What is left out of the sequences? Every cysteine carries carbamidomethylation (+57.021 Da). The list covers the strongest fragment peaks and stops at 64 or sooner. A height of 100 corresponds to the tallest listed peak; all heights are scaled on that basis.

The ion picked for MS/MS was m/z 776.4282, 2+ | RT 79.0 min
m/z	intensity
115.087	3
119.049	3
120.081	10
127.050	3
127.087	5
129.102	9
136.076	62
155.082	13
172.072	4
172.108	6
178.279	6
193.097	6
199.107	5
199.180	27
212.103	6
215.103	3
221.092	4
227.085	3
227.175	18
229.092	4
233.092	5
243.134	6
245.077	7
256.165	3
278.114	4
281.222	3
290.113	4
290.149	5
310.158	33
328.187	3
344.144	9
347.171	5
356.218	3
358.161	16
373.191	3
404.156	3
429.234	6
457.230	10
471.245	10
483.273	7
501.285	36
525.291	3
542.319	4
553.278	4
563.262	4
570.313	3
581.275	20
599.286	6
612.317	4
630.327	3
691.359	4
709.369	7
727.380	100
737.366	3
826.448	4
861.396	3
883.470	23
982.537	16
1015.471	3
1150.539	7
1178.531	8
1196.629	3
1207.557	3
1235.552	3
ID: ILEDVVGVPEK(bio)K (prob. 0.70) / ILEDVVGVPEKK(bio) (prob. 0.15)
From protein: Targeting protein for Xklp2 (Tpx2, A2APB8); Location: 466-477; Protein's organism: Mus musculus; Precursor neutral mass: 1550.842 Da
Annotated peaks (best match):
115.087	3	?
119.049	3	?
120.081	10	?
127.050	3	?
127.087	5	?
129.102	9	y1-H2O
136.076	62	?
155.082	13	?
172.072	4	?
172.108	6	?
178.279	6	?
193.097	6	?
199.107	5	?
199.180	27	a2
212.103	6	?
215.103	3	internal-DV
221.092	4	?
227.085	3	?
227.175	18	b2
229.092	4	?
233.092	5	?
243.134	6	internal-LE
245.077	7	internal-ED
256.165	3	internal-VVG
278.114	4	?
281.222	3	?
290.113	4	?
290.149	5	?
310.158	33	?
328.187	3	?
344.144	9	internal-EDV
347.171	5	?
356.218	3	b3
358.161	16	internal-LED
373.191	3	?
404.156	3	?
429.234	6	?
457.230	10	internal-LEDV
471.245	10	b4
483.273	7	y2-H2O
501.285	36	y2
525.291	3	?
542.319	4	a5
553.278	4	?
563.262	4	internal-PEK(bio)-H2O
570.313	3	b5
581.275	20	internal-PEK(bio)
599.286	6	?
612.317	4	y3-H2O
630.327	3	y3
691.359	4	?
709.369	7	y4-H2O
727.380	100	y4
737.366	3	?
826.448	4	y5
861.396	3	?
883.470	23	y6
982.537	16	y7
1015.471	3	?
1150.539	7	?
1178.531	8	?
1196.629	3	y9
1207.557	3	?
1235.552	3	?

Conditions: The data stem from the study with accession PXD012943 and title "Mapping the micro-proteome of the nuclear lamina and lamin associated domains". Species of origin: Mus musculus. Enzymatic digestion was performed using trypsin. Peptides were fragmented with HCD and the spectra were recorded on LTQ Orbitrap.